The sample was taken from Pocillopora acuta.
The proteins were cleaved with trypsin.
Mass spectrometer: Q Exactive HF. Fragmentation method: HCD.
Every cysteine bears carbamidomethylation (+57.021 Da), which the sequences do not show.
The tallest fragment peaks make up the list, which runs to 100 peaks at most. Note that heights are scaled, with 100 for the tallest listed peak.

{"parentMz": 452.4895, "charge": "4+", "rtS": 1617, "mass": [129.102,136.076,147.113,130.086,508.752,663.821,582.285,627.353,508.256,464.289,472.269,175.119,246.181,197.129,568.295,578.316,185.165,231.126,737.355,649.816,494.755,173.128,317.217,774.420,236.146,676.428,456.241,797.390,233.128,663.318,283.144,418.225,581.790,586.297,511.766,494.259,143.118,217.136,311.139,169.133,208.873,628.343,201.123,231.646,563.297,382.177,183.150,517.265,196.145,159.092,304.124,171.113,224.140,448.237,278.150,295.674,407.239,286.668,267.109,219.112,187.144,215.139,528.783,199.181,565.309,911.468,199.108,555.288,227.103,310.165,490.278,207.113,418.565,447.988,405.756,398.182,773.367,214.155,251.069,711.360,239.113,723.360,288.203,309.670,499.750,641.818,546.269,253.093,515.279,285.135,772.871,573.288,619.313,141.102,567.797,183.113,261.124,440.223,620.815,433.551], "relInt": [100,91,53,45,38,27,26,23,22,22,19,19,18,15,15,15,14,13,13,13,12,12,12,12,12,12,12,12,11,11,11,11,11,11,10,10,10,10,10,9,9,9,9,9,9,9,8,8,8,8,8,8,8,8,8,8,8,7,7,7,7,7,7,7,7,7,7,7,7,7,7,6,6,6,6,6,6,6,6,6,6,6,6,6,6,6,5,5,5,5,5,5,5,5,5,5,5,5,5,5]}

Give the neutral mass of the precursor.
Neutral mass: 1805.929 Da; formula: (m/z − 1.00728) × 4.

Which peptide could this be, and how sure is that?
QLKHEPYHFYFAVK
Confidence: 99%

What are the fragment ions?
y1+ at 147.11; y2+ at 246.18; y3+ at 317.22; y4+ at 464.29; y5+ at 627.35; y6+ at 774.42; y7+ at 911.47; y7++ at 456.24; y9++ at 586.30; b8++ at 517.27; y1-H2O+ at 129.10; y1-NH3+ at 130.09; y10-H2O++ at 641.82; b2-H2O+ at 224.14; b4-NH3+ at 490.28; b5-NH3+ at 619.31; b5-H2O++ at 309.67; b5-NH3++ at 310.17; b7-NH3++ at 440.22; b8-H2O++ at 508.26; b8-NH3++ at 508.75; b9-H2O++ at 581.79; b9-NH3++ at 582.29; b10-H2O++ at 663.32; b10-NH3++ at 663.82; b11-NH3++ at 737.36; b12-NH3++ at 772.87; a2+ at 214.16; precursor-H2O++++ at 447.99; precursor-NH3++++ at 448.24; internal AV-CO at 143.12; internal AV at 171.11; internal EP-CO at 199.11; internal FA at 219.11; internal EP at 227.10; internal PY-CO at 233.13; internal HE-CO at 239.11; internal PY at 261.12; internal HE at 267.11; internal FY-CO at 283.14; internal HF at 285.14; internal FY at 311.14; internal YFA at 382.18; internal PYH at 398.18; Y immonium at 136.08; b12-NH3++ 13C at 773.37